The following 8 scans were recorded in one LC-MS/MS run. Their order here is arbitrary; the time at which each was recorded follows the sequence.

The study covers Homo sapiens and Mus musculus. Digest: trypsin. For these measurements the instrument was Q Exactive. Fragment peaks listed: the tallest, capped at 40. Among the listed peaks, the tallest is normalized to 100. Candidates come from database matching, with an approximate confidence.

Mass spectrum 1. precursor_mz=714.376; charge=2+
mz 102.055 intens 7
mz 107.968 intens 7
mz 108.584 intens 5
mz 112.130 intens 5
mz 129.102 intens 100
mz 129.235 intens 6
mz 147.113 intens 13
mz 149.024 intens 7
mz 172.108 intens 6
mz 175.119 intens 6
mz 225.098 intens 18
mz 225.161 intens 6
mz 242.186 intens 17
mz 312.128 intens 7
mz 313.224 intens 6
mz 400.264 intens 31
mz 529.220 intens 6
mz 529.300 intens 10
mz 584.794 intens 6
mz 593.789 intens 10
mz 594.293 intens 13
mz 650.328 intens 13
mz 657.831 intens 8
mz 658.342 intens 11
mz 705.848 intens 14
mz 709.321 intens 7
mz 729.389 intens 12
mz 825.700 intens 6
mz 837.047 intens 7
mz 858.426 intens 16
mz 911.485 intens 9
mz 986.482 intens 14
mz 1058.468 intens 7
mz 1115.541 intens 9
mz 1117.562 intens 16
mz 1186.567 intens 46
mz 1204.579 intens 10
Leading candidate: LKAEQEAEEPRK, 0.99
Peak identities:
147.113	y1
400.264	y3
529.300	y4
658.342	y5
729.389	y6
858.426	y7
986.482	y8
1115.541	y9
1186.567	y10
593.789	y10^2+
657.831	y11^2+
242.186	b2
313.224	b3
129.102	y1-H2O
584.794	y10-H2O^2+
225.161	b2-NH3
102.055	imm E
594.293	y10^2+ iso1
RT (min): 26.1

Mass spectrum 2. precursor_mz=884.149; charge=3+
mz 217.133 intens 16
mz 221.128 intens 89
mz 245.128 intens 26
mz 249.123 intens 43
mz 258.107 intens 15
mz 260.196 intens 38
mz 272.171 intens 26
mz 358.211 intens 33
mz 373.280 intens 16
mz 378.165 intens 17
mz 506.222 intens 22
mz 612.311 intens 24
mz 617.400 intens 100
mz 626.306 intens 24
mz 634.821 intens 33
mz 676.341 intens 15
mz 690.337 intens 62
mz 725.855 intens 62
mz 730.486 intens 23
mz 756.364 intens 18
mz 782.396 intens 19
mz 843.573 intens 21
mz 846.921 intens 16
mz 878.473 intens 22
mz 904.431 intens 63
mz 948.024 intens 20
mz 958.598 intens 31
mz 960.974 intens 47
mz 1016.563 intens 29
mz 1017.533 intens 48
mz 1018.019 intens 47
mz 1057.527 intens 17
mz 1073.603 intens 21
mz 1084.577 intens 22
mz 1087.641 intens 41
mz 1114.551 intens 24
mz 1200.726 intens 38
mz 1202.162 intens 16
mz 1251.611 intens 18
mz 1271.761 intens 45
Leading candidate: TFEQLHSTIGHQALEDILPFLLK, 0.99
Peak identities:
260.196	y2
373.280	y3
617.400	y5
730.486	y6
843.573	y7
958.598	y8
1087.641	y9
1200.726	y10
1271.761	y11
948.024	y17^2+
1016.563	y18^2+
249.123	b2
378.165	b3
506.222	b4
756.364	b6
1057.527	b9
1114.551	b10
1251.611	b11
626.306	b11^2+
690.337	b12^2+
725.855	b13^2+
782.396	b14^2+
846.921	b15^2+
904.431	b16^2+
960.974	b17^2+
221.128	a2
878.473	precursor-NH3^3+
217.133	int(PF-CO)
245.128	int(PF)
258.107	int(EQ)
358.211	int(LPF)
RT (min): 137.1

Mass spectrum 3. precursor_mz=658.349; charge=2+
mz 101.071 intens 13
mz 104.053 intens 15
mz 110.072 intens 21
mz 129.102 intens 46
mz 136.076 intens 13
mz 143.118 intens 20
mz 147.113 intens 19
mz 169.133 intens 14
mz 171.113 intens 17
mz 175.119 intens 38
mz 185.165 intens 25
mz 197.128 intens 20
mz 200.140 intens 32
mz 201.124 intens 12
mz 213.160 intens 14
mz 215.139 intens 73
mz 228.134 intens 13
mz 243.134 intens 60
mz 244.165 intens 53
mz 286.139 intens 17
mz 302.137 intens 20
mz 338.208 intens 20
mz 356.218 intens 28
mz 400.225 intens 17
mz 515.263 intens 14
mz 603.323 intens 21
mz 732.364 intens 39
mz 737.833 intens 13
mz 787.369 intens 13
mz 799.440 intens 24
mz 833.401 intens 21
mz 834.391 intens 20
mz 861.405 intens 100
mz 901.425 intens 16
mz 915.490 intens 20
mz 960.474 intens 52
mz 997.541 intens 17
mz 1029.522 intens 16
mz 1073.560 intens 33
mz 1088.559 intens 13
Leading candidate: EILVEESNVQR, 0.99
Peak identities:
175.119	y1
603.323	y5
732.364	y6
861.405	y7
960.474	y8
1073.560	y9
243.134	b2
356.218	b3
338.208	b3-H2O
215.139	a2
185.165	int(LV-CO)
200.140	int(VQ-CO)
213.160	int(LV)
228.134	int(VQ)
101.071	imm Q
RT (min): 66.6

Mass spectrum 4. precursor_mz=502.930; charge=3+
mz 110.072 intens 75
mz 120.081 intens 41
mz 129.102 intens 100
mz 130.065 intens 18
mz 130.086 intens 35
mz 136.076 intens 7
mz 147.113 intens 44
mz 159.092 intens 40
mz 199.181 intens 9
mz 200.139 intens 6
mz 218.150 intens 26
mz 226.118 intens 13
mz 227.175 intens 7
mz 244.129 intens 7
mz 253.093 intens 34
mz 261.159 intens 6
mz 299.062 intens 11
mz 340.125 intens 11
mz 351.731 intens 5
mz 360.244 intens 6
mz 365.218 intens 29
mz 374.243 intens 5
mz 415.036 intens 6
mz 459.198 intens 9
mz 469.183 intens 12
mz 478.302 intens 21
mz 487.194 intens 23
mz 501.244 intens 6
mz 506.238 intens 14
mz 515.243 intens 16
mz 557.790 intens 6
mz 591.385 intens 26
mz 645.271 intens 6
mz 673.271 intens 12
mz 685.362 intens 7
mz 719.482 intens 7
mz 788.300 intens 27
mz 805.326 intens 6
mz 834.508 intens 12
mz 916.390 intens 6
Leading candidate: HDSFWDKLIFAK, 0.99
Peak identities:
147.113	y1
218.150	y2
365.218	y3
478.302	y4
591.385	y5
719.482	y6
360.244	y6^2+
834.508	y7
685.362	y11^2+
253.093	b2
340.125	b3
487.194	b4
673.271	b5
788.300	b6
916.390	b7
515.243	b8^2+
129.102	y1-H2O
130.086	y1-NH3
200.139	y2-H2O
351.731	y6-NH3^2+
469.183	b4-H2O
506.238	b8-H2O^2+
459.198	a4
199.181	int(LI-CO)
227.175	int(LI)
244.129	int(DK)
261.159	int(IF)
374.243	int(LIF)
110.072	imm H
120.081	imm F
159.092	imm W
RT (min): 125.7

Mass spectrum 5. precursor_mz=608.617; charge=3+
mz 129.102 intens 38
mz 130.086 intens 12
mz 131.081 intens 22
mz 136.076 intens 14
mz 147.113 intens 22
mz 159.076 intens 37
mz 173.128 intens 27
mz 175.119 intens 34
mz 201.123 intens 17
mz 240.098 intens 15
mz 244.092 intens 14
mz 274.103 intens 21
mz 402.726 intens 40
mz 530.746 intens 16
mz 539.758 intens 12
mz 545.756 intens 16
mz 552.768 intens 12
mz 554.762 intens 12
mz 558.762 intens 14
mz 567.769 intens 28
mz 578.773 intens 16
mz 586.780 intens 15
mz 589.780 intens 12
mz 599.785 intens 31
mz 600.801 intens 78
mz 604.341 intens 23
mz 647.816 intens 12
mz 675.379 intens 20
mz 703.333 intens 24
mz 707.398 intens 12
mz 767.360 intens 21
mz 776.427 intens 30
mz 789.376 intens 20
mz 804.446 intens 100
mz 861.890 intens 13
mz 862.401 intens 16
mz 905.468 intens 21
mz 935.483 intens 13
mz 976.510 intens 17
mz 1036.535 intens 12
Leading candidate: TGDQQEETMPTKETTK, 0.99
Peak identities:
147.113	y1
707.398	y6
804.446	y7
402.726	y7^2+
935.483	y8
1036.535	y9
647.816	y11^2+
861.890	y15^2+
159.076	b2
274.103	b3
129.102	y1-H2O
130.086	y1-NH3
703.333	y12-NH3^2+
767.360	y13-NH3^2+
131.081	a2
RT (min): 34.7

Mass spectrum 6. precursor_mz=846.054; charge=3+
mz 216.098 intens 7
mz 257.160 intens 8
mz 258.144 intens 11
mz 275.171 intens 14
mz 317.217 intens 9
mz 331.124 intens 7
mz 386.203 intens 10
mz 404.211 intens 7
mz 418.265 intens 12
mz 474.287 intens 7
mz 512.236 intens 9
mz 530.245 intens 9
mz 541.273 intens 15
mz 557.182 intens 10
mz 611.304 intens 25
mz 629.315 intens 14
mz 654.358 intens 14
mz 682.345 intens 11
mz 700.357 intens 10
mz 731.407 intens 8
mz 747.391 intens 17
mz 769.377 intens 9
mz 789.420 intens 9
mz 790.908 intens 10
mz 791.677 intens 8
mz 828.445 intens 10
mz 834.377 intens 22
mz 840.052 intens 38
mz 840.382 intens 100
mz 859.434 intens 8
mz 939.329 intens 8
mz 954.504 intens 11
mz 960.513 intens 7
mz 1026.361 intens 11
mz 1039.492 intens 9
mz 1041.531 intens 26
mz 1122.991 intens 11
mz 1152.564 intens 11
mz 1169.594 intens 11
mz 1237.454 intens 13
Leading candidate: QSDQDMNHSPNIQSGKDIHEQK, 0.99
Peak identities:
275.171	y2
404.211	y3
541.273	y4
654.358	y5
769.377	y6
954.504	y8
1041.531	y9
1169.594	y10
747.391	y13^2+
790.908	y14^2+
859.434	y15^2+
1039.492	y18^2+
216.098	b2
331.124	b3
257.160	y2-H2O
258.144	y2-NH3
386.203	y3-H2O
1152.564	y10-NH3
557.182	b5-NH3
939.329	b8-NH3
1026.361	b9-NH3
1237.454	b11-NH3
1122.991	b20-NH3^2+
840.052	precursor-H2O^3+
840.382	precursor-NH3^3+
RT (min): 40.4

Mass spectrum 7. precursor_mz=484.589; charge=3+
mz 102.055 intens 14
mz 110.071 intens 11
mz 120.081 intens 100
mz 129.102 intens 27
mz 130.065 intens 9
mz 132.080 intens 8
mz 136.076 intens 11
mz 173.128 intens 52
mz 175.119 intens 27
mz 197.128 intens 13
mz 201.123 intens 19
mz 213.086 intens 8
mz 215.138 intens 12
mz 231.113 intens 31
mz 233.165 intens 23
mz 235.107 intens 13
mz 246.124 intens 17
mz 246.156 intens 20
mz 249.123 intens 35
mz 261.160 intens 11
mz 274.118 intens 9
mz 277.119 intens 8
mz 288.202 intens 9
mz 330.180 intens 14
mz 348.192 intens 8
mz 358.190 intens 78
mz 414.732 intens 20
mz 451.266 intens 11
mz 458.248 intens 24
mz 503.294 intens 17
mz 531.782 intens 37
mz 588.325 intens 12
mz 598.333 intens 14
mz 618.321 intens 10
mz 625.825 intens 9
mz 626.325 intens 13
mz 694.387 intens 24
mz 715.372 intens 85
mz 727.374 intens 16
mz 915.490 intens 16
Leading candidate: EFLFSLPDKEAR, 0.99
Peak identities:
175.119	y1
246.156	y2
503.294	y4
618.321	y5
715.372	y6
358.190	y6^2+
414.732	y7^2+
915.490	y8
458.248	y8^2+
531.782	y9^2+
588.325	y10^2+
277.119	b2
102.055	a1
249.123	a2
173.128	int(SL-CO)
201.123	int(SL)
213.086	int(PD)
233.165	int(FL-CO)
235.107	int(FS)
261.160	int(FL)
330.180	int(LFS-H2O)
348.192	int(LFS)
120.081	imm F
RT (min): 106.2

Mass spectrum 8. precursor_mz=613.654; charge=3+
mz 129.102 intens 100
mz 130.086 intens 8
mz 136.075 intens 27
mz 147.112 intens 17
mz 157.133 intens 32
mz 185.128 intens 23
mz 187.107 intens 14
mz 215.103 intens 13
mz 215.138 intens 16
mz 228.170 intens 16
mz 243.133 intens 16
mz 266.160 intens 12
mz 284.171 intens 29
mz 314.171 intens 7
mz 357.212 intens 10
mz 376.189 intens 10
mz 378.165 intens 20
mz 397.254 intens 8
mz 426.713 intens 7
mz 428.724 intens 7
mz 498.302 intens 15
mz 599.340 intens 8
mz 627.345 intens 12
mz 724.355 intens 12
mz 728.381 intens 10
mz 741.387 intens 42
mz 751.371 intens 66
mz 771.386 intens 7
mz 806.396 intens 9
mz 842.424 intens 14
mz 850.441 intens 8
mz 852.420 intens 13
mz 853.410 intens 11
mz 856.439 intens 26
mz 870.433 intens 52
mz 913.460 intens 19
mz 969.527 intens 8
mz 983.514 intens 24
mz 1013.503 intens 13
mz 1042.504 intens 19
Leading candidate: VKELEEQLENETLHK, 0.99
Peak identities:
147.112	y1
284.171	y2
397.254	y3
498.302	y4
627.345	y5
741.387	y6
870.433	y7
983.514	y8
806.396	y13^2+
228.170	b2
357.212	b3
599.340	b5
728.381	b6
856.439	b7
428.724	b7^2+
969.527	b8
129.102	y1-H2O
130.086	y1-NH3
266.160	y2-H2O
724.355	y6-NH3
852.420	y7-H2O
853.410	y7-NH3
426.713	y7-H2O^2+
215.138	int(TL)
243.133	int(EL)
RT (min): 75.0